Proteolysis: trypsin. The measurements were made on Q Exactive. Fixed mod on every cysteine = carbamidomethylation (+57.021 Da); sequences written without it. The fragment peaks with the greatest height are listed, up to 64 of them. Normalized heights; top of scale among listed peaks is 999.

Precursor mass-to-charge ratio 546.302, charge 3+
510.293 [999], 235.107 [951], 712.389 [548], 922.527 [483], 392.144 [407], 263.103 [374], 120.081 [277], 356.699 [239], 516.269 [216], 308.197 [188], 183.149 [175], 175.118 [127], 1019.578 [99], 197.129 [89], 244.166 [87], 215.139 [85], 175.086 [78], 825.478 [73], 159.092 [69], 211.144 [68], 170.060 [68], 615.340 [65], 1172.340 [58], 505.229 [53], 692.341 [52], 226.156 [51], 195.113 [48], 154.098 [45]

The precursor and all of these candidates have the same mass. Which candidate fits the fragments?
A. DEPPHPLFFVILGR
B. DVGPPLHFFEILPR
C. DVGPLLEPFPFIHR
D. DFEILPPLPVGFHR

Best fit: D

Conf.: 0.99
Peak labels:
120.081	immonium F
175.118	y1
183.149	int. LP-CO
195.113	int. PP
197.129	int. PV
211.144	int. LP
235.107	a2
263.103	b2
308.197	int. LPP
356.699	y6++
392.144	b3
505.229	b4
510.293	y9++
516.269	y4
615.340	y5
712.389	y6
825.478	y7
922.527	y8
1019.578	y9